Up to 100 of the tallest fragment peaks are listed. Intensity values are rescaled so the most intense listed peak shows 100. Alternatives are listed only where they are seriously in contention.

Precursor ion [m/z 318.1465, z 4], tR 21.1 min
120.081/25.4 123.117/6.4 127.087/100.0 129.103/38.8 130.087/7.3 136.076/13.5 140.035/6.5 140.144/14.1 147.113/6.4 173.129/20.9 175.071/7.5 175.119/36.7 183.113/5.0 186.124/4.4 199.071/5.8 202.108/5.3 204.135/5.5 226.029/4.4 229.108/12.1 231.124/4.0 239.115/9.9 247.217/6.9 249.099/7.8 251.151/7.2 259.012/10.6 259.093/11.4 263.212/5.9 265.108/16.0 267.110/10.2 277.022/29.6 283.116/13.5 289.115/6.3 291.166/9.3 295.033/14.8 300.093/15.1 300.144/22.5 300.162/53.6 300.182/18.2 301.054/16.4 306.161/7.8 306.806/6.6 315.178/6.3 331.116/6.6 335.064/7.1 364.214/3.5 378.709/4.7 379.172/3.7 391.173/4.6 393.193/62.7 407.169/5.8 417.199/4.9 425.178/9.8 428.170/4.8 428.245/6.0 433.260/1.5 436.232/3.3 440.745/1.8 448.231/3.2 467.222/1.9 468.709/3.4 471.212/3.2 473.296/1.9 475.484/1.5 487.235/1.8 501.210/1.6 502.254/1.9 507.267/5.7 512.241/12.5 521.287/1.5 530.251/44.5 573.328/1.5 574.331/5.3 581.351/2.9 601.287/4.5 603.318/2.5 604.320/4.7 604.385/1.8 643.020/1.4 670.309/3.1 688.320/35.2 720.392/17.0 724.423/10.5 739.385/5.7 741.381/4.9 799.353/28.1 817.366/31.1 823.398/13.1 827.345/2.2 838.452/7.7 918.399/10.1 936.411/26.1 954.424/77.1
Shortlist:
- DSLHESAHSMR - 99%
Modifications: none; Molecular formula: C50H80N18O19S; Monoisotopic mass: 1268.5568 Da; Precursor error: +0.1 ppm; Explained intensity: 34%; Cleavages seen: 8 of 10; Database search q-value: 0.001; Organism: Homo sapiens
Peaks accounted for: 175.071 = a2+, 175.119 = y1+, 306.161 = y2+, 393.193 = y3+, 425.178 = int. HESA, 468.709 = y8-H2O++, 512.241 = y4-H2O+, 530.251 = y4+, 601.287 = y5+, 670.309 = y6-H2O+, 688.320 = y6+, 799.353 = y7-H2O+, 817.366 = y7+, 936.411 = y8-H2O+, 954.424 = y8+

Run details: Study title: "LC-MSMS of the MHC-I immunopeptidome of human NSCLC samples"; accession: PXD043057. The sample analysed here came from Homo sapiens. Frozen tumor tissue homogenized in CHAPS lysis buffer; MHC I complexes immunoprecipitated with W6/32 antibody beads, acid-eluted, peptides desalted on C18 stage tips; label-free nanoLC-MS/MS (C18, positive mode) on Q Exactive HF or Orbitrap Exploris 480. Which protease was used? None; the peptides were measured undigested.